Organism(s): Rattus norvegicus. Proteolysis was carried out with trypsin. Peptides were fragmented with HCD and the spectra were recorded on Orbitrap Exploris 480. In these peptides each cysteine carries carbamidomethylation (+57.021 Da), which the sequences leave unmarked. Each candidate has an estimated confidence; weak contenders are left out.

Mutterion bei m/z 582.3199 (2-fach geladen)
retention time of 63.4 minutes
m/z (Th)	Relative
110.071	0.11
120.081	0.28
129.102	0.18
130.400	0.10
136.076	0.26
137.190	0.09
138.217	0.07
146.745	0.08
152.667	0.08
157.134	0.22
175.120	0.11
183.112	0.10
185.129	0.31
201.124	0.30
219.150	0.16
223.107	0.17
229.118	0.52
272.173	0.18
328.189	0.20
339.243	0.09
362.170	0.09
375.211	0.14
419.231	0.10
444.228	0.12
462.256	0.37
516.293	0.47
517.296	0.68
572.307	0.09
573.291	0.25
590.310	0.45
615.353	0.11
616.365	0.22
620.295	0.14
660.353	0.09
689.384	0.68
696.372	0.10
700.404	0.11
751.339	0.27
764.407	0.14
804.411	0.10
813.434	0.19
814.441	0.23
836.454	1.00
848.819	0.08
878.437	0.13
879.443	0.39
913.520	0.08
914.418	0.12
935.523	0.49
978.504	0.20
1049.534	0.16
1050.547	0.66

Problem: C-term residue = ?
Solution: K, that is, lysine.

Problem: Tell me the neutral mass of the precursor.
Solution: The value is 1162.625 Da, the product of (m/z − 1.00728) and 2.

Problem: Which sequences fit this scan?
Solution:
- IDVFVQSLDK (prob. 99%)

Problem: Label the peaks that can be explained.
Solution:
462.256 y4
590.310 y5
689.384 y6
836.454 y7
935.523 y8
1050.547 y9
229.118 b2
328.189 b3
129.102 y1-H2O
572.307 y5-H2O
573.291 y5-NH3
201.124 a2
362.170 int(DVF)
120.081 imm(F)